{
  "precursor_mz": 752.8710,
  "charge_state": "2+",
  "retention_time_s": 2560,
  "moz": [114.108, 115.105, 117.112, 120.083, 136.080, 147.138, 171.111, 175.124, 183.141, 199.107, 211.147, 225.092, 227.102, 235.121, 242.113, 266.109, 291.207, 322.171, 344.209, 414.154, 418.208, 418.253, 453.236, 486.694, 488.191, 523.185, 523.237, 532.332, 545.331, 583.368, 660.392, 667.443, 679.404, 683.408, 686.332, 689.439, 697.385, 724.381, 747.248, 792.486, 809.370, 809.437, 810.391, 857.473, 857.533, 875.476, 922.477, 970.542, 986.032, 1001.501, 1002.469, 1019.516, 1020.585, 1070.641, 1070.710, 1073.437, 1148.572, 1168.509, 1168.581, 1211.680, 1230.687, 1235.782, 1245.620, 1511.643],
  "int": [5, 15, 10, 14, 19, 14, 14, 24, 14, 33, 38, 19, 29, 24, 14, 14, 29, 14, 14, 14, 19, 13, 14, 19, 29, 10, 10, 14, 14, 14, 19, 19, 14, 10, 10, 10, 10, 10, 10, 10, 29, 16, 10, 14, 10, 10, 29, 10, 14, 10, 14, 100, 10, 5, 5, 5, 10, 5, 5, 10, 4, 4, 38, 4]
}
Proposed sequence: ASTPEPLC[Methylthio]QIMLR 99%
Mods: methylthio (MMTS) blocking on C8 | Molecular formula: C63H109N17O19S3 | Mass error: +1.8 ppm | Bonds covered: 7 of 12 | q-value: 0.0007 | From protein: Lactoylglutathione lyase (COLO4_31789, A0A1R3H3J9) | Location: 148-160
Ion assignments: y1 = 175.124 | y4 = 532.332 | y5 = 660.392 | y7 = 922.477 | y8 = 1019.516 | y9 = 1148.572 | y10 = 1245.620 | y7-NH3++ = 453.236 | b3-H2O = 242.113

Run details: The sample originates from Corchorus olitorius. Sample details: run type: fraction series; material: seedling extracellular matrix; extract: CaCl2-extracted cell wall proteins; itraq mix: uninfected control (114), Macrophomina phaseolina infected 24 h (115), 48 h (116), 96 h (117); fraction: SCX fraction 8. Digestion protease: trypsin. Data acquired on TripleTOF 6600.